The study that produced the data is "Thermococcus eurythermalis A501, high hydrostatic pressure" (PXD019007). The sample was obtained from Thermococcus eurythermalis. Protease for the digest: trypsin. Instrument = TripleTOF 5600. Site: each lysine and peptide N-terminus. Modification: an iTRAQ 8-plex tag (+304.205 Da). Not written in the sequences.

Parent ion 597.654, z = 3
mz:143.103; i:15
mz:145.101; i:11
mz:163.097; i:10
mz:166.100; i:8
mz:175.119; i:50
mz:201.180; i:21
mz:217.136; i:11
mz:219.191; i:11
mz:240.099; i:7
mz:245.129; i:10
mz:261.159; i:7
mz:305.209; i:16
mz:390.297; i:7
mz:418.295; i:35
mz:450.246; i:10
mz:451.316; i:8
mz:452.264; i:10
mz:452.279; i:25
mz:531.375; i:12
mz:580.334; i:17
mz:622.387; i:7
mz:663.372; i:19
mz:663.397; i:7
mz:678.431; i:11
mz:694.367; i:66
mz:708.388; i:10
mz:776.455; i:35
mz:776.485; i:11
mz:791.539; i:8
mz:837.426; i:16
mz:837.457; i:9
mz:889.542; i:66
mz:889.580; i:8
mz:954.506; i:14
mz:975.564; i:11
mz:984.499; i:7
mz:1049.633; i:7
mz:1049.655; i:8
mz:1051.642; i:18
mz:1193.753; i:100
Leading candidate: FQQEFLPFFQR, 99%
Formula: C80[13C]7H123N20[15N]O20
Calculated mass: 1789.9458 Da
Intensity explained: 31%
Backbone bonds with an ion: 8 of 10
Protein match: Chemotaxis protein (TEU_03150, A0A097QSI0)
Position in protein: 65-75
Order taken from the database: P7-F8, F9-Q10
Assignments: y1 (175.119); intact tag (305.209); y3 (450.246); b1 (452.279); b2 (580.334); y5 (694.367); b3 (708.388); b4 (837.426); y7 (954.506); b5 (984.499)